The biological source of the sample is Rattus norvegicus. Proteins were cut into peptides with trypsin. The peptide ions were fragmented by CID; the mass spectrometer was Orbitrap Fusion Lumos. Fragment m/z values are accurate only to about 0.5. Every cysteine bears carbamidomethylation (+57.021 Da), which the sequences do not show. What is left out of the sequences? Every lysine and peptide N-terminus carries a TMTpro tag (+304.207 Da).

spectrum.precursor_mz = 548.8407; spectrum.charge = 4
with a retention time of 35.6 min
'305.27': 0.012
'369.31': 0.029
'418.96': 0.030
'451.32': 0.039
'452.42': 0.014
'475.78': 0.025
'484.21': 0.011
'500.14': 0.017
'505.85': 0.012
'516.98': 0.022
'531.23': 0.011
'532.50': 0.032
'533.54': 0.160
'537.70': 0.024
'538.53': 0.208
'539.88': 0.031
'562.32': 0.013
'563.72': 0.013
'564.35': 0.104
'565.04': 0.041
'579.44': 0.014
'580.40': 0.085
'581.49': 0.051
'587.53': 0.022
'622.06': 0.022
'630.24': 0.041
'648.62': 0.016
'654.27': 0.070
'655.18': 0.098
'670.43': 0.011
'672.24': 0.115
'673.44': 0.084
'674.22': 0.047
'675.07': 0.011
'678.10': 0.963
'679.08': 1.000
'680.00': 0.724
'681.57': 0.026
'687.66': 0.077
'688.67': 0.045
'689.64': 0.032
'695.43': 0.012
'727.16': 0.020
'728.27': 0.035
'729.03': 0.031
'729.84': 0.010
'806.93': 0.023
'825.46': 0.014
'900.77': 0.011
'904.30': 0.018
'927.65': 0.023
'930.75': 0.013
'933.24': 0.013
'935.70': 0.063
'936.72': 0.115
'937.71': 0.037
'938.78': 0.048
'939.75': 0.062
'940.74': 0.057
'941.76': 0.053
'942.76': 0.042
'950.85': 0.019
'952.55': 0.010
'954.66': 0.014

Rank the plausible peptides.
1. KVNDKDEK [99%]

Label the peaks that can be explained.
451.32  y1
452.42  y1 13C
533.54  b4(2+)
538.53  b6(3+)
564.35  y4(2+)
580.40  y2
622.06  y5(2+)
679.08  y6(2+)

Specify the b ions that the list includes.
b4 and b6.

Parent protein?
Arsenite-resistance protein 2 (Srrt, A0A8I6AM26), residues 301 to 308; the same sequence is also encoded elsewhere (other genes: 1).